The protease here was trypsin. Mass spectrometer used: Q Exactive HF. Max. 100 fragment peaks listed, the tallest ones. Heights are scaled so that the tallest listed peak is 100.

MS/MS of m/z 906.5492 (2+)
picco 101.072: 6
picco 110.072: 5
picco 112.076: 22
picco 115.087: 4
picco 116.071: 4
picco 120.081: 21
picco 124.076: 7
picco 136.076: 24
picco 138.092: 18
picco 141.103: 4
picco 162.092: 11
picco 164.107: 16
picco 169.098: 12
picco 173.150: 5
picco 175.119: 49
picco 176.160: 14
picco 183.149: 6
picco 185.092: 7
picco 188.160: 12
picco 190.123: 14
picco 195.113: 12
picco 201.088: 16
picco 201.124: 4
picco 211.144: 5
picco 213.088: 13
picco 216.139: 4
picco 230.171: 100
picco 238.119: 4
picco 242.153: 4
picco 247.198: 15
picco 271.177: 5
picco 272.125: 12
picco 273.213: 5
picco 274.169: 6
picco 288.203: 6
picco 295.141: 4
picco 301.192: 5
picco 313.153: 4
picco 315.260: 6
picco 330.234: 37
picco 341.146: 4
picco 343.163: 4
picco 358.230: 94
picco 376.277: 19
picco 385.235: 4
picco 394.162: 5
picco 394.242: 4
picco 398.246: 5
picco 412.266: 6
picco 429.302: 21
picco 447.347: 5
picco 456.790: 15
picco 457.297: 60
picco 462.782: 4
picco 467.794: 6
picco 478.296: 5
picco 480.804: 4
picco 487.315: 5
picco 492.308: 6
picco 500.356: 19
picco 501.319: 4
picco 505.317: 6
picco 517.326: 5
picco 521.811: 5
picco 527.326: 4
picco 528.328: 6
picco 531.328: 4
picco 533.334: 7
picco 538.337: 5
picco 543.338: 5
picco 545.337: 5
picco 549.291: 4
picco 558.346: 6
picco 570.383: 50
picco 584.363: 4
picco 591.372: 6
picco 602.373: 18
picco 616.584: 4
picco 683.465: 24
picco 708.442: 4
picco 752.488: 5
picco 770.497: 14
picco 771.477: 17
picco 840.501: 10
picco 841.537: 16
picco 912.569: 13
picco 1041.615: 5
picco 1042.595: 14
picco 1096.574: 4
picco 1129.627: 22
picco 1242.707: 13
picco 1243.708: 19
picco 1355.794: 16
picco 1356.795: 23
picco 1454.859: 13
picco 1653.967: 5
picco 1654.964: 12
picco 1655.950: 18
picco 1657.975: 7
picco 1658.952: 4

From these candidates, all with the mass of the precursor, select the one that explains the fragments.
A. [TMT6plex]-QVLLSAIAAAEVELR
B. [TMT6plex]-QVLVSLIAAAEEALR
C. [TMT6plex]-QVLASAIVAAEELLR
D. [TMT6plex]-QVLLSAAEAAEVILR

D fits best. Count the b and y ions that match: 13 for A, 8 for B, 9 for C and 17 for D.

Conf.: 0.99
Fragment annotation:
- 101.072: imm Q
- 175.119: y_1
- 201.088: AE internal
- 201.124: LS internal
- 230.171: cleaved tag
- 271.177: y_2-NH3
- 272.125: AAE internal
- 288.203: y_2
- 330.234: a_1
- 343.163: AAEA internal
- 358.230: b_1
- 429.302: a_2
- 457.297: b_2
- 500.356: y_4
- 570.383: b_3
- 683.465: b_4
- 752.488: b_5-H2O
- 770.497: b_5
- 771.477: y_7
- 841.537: b_6
- 912.569: b_7
- 1041.615: b_8
- 1042.595: y_10
- 1129.627: y_11
- 1242.707: y_12
- 1243.708: y_12 13C
- 1355.794: y_13
- 1356.795: y_13 13C
- 1454.859: y_14